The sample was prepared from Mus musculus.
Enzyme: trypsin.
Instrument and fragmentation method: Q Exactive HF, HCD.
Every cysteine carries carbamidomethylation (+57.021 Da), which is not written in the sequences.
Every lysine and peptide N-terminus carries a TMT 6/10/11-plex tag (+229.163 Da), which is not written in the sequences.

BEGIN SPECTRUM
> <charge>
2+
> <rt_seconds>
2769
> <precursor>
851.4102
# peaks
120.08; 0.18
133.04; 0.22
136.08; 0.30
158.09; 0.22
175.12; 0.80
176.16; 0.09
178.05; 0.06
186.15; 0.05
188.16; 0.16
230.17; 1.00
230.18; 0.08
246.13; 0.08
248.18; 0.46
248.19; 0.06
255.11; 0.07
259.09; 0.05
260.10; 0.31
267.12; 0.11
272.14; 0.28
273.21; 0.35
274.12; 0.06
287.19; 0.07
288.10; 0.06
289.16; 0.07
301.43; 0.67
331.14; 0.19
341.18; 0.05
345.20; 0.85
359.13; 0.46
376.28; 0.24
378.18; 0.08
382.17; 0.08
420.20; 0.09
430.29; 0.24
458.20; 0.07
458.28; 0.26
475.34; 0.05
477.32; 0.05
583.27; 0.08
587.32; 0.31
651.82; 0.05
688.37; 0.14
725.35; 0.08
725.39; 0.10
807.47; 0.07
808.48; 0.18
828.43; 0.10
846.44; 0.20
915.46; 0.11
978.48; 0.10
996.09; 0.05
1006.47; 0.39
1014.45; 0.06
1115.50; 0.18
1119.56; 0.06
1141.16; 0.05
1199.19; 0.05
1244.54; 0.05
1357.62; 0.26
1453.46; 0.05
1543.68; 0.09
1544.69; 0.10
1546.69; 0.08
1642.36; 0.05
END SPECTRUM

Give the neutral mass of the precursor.
A neutral mass of 1700.806 Da follows from (m/z − 1.00728) × 2.

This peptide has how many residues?
12 residues in total.

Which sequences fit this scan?
DLETGTCIYMNR
ID confidence: very high

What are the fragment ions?
133.04 [C(cam) immonium] | 136.08 [Y immonium] | 158.09 [y1-NH3] | 175.12 [y1] | 230.17 [intact tag] | 246.13 [internal CI-CO] | 272.14 [y2-NH3] | 274.12 [internal CI] | 289.16 [y2] | 345.20 [b1] | 420.20 [y3] | 430.29 [a2] | 458.28 [b2] | 583.27 [y4] | 587.32 [b3] | 688.37 [b4] | 828.43 [b6-H2O] | 846.44 [b6] | 978.48 [a7] | 1006.47 [b7] | 1014.45 [y8] | 1115.50 [y9] | 1119.56 [b8] | 1244.54 [y10] | 1357.62 [y11]